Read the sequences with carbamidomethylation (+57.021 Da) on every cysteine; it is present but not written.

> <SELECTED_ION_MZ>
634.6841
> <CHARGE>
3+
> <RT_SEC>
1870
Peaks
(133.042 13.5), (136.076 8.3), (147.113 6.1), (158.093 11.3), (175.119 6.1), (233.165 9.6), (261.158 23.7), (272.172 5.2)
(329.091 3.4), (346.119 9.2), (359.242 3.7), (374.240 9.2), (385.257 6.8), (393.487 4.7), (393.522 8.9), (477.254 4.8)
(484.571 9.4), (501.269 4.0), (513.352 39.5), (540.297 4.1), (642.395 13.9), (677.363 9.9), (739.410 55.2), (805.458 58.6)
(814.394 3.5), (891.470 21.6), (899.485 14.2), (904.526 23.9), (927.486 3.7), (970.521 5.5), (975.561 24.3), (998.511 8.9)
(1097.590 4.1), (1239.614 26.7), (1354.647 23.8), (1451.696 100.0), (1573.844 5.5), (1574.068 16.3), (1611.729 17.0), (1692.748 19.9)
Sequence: KDEKPESIAVYEPIRK - secure, 99%
Molecular formula: C85H140N22O27; Intensity explained: 34%; Backbone bonds with an ion: 8 of 15; Stretches of unproven order: K1-K4, P5-S7, P13-R15
Ions assigned: y6 = 805.458, y4 = 513.352, y8 = 975.561, y7 = 904.526, a8 = 899.485, y5 = 642.395, b9 = 998.511, immonium Y = 136.076, y1 = 147.113, a9 = 970.521, b10 = 1097.590, b4 = 501.269, b8 = 927.486, b7 = 814.394

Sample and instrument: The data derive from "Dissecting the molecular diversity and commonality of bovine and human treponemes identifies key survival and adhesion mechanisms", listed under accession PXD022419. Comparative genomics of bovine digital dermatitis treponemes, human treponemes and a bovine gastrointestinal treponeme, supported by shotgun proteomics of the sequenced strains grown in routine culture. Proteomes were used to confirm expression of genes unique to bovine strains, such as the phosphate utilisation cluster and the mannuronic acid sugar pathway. Conditions of this sample: organism: Treponema phagedenis; material: cell pellet. Proteins were proteolysed with trypsin. The instrument used was Q Exactive.